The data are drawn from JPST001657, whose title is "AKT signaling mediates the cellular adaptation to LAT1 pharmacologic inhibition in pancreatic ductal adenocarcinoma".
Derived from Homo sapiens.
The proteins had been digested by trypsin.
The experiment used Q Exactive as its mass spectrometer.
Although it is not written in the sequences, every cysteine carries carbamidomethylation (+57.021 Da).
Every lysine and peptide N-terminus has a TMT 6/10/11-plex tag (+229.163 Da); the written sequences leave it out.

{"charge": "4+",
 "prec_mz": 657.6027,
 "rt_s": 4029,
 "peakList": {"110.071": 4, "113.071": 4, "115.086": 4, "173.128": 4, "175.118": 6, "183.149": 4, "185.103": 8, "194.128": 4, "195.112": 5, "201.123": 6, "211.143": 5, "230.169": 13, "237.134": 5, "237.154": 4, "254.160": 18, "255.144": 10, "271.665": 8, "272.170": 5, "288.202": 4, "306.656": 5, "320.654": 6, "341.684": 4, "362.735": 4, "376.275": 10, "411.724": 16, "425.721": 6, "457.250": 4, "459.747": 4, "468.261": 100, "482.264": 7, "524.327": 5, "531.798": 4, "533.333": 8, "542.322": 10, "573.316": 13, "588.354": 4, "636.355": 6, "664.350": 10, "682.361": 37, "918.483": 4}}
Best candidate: SRS(ph)PLLVTVVESDPRPQGQPR - good
Mods: phosphorylation on S3
Molecular formula: C107[13C]4H189N33[15N]O37P
Explained intensity: 77%
Bonds covered: 10 of 20
Protein match: Protein TASOR 2 (TASOR2, Q5VWN6)
Neutral mass: 2626.382 Da
Residues the ladder does not order: S1-R2, P4-L5, T8-D13, P14-R15, P16-Q17, G18-Q19
Annotation:
internal VT-CO 173.128
y1 175.118
internal PL-CO 183.149
internal VT 201.123
internal PL 211.143
whole tag 230.169
b2++ 237.154
y2-H2O 254.160
y2-NH3 255.144
b3-H3PO4++ 271.665
y2 272.170
b3++ 320.654
y6++ 341.684
b5++ 425.721
y4 457.250
y8-NH3++ 459.747
y8++ 468.261
b6++ 482.264
b7++ 531.798
b8-H3PO4++ 533.333
b3-H3PO4 542.322
b8-H2O++ 573.316
internal PRPQGQ 664.350
y6 682.361
y8-NH3 918.483